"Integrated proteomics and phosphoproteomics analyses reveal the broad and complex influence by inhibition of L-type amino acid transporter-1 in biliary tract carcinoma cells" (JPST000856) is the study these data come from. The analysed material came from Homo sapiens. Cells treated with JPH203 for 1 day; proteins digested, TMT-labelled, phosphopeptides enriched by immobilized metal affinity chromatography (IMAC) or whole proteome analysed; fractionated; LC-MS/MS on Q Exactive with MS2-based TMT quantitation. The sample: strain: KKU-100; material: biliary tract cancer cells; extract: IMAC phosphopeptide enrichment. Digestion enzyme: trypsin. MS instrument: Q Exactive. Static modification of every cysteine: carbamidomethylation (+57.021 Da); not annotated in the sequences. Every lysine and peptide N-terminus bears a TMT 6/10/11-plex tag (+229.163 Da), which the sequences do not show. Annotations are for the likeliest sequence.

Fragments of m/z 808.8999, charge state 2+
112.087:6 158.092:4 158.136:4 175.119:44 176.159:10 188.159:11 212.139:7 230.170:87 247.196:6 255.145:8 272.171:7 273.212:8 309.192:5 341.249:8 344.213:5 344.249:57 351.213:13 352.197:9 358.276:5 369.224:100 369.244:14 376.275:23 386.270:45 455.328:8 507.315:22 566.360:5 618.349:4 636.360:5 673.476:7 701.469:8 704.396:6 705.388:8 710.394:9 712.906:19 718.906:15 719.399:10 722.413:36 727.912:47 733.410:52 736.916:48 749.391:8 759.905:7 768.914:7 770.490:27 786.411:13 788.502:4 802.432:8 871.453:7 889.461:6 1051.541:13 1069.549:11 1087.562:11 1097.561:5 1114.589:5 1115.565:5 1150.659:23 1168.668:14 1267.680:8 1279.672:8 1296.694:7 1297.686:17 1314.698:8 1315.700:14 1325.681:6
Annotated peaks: y1+ 376.275 | y2+ 507.315 | y3+ 636.360 | y4+ 733.410 | b1+ 386.270 | y3-H2O+ 618.349 | y5-H3PO4+ 802.432 | y6-H3PO4+ 889.461 | b3-CH4SO+ 566.360 | b5-H3PO4+ 786.411 | a1+ 358.276 | a2+ 455.328 | p-H3PO4++ 759.905 | immonium R-NH3 112.087 | cleaved tag 230.170
Interpretation: RPM[Oxidation]SS[Phospho]PEMK
How sure: 85%
Also possible: RPM[Oxidation]S[Phospho]SPEMK (prob. 10%)
Same sequence; the site is what is uncertain.
Formula: C59[13C]8H116N15[15N]2O22PS2 | Calculated monoisotopic mass: 1615.7869 Da | Precursor error: -1.0 ppm | Cleavages seen: 5 of 8 | Source protein: Host cell factor 1 (HCFC1, P51610) | Residues: 2016-2024 | Protein's organism: Homo sapiens | Order not shown by the fragments: P2-S5